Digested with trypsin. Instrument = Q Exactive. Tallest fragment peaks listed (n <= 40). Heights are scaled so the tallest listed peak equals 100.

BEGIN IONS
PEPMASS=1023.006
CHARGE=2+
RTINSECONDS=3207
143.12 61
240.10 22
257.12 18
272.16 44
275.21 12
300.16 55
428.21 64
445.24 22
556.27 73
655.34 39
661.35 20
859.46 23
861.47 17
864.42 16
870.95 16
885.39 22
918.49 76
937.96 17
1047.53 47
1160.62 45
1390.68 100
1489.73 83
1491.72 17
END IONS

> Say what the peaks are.
275.21 y2, 661.35 y5, 861.47 y7, 918.49 y8, 1047.53 y9, 1160.62 y10, 1390.68 y12, 1489.73 y13, 937.96 y16++, 300.16 b2, 428.21 b3, 556.27 b4, 655.34 b5, 885.39 b7, 864.42 y15-H2O++, 143.12 a1, 272.16 a2, 257.12 internal-QQ

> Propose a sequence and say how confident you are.
(cam)-LEQQVDDLEGSLEQEKK (highly likely, 90%)

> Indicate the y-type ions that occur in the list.
y2, y5, y7, y8, y9, y10, y12, y13 and y16.